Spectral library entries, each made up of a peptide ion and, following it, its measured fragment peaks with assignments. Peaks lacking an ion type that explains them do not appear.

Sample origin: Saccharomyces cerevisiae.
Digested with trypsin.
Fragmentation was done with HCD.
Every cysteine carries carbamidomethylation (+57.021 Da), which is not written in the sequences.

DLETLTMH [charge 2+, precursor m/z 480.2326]
84.045 2 imm. E-H2O
86.097 26 imm. L/I
88.040 3 a1
102.056 4 imm. E
110.072 9 imm. H
156.078 42 y1
187.146 2 int. TL-CO
201.125 100 a2
213.089 3 int. ET-H2O
215.141 4 int. TL
229.120 17 b2
231.099 2 int. ET
243.136 2 int. LE
269.109 3 y2-H2O
287.120 17 y2
298.179 3 int. TLT-H2O
316.190 3 int. TLT
358.165 2 b3
370.158 1 y3-H2O
388.169 14 y3
441.202 1 b4-H2O
445.234 2 int. ETLT
483.245 1 y4-H2O
501.254 5 y4
584.291 1 y5-H2O
602.302 11 y5
713.335 7 y6-H2O
731.346 10 y6
How sure: confident, 99%